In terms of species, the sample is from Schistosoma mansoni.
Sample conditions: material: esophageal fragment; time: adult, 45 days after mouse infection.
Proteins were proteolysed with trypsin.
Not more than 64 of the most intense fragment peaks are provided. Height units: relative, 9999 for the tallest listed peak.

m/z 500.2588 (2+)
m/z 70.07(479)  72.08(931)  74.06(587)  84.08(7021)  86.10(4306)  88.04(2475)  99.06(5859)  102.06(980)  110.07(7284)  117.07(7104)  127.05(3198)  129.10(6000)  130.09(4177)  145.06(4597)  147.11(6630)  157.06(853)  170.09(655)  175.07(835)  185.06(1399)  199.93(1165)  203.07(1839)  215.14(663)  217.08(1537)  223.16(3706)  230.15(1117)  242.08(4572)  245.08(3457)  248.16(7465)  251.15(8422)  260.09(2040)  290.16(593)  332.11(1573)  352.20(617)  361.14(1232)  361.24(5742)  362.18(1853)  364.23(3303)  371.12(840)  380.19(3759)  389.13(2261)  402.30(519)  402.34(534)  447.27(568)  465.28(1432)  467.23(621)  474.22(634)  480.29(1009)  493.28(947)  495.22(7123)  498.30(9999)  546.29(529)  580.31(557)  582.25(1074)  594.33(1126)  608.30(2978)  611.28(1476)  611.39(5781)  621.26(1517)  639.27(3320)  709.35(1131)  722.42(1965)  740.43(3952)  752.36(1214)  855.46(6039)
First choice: GSDEIHITK [99%]
PTMs: none | Formula: C42H70N12O16 | Calculated mass: 998.5033 Da | Precursor mass error: -0.2 ppm | Explained intensity: 88% | Bonds covered: 7 of 8 | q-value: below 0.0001 | Protein match: 14-3-3 epsilon 2 (Q95W36) | Protein positions: 76-84 | Taxon: Schistosoma mansoni | Residues the ladder does not order: G1-S2
Annotation:
- imm T, 74.06
- imm K-NH3, 84.08
- imm L/I, 86.10
- imm D, 88.04
- imm E, 102.06
- imm H, 110.07
- a2, 117.07
- b2-H2O, 127.05
- y1-H2O, 129.10
- y1-NH3, 130.09
- b2, 145.06
- y1, 147.11
- int. SD-CO, 175.07
- int. SD-H2O, 185.06
- int. SD, 203.07
- int. IT, 215.14
- int. DE-CO, 217.08
- int. IH-CO, 223.16
- y2-H2O, 230.15
- b3-H2O, 242.08
- int. DE, 245.08
- y2, 248.16
- int. IH, 251.15
- b3, 260.09
- int. SDE, 332.11
- int. HIT, 352.20
- a4, 361.14
- y3, 361.24
- int. EIH-H2O, 362.18
- int. IHI, 364.23
- b4-H2O, 371.12
- int. EIH, 380.19
- b4, 389.13
- int. IHIT, 465.28
- y4-H2O, 480.29
- int. EIHI, 493.28
- int. DEIH, 495.22
- y4, 498.30
- a6, 611.28
- y5, 611.39
- b6-H2O, 621.26
- b6, 639.27
- y6-H2O, 722.42
- y6, 740.43
- b7, 752.36
- y7, 855.46